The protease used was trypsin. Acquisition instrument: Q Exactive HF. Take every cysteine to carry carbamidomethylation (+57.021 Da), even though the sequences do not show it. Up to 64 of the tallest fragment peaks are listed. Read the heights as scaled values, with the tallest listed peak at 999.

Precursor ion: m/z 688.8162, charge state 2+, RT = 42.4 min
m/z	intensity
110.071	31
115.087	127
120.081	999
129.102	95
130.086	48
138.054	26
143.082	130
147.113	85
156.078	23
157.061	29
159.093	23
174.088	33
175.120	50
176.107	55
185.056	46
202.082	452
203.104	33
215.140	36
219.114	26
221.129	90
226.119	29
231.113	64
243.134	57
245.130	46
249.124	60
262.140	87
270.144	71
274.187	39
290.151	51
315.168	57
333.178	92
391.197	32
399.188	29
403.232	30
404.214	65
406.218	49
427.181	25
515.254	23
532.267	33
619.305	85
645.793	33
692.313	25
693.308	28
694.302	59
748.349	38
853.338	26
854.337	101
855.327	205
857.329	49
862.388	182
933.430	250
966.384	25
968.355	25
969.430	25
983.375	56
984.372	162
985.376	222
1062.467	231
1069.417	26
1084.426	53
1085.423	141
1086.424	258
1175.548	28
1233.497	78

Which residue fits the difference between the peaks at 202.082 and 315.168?
A gap of 113.086 fits leucine or isoleucine (L/I), residue mass 113.084.

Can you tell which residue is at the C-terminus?
R, that is, arginine.

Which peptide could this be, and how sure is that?
SNIEANESEEVR [firm, 99%]

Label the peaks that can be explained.
| m/z | ion |
|---|---|
| 175.12 | y1 |
| 274.19 | y2 |
| 403.23 | y3 |
| 532.27 | y4 |
| 619.31 | y5 |
| 748.35 | y6 |
| 862.39 | y7 |
| 933.43 | y8 |
| 1062.47 | y9 |
| 1175.55 | y10 |
| 202.08 | b2 |
| 315.17 | b3 |
| 515.25 | b5 |
| 185.06 | b2-NH3 |
| 427.18 | b4-NH3 |
| 1085.42 | b10-H2O |
| 1086.42 | b10-NH3 |
| 174.09 | a2 |

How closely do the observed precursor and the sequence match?
Against the calculated m/z of 688.8181, the error is -2.7 ppm.

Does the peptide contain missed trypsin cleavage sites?
No missed cleavages.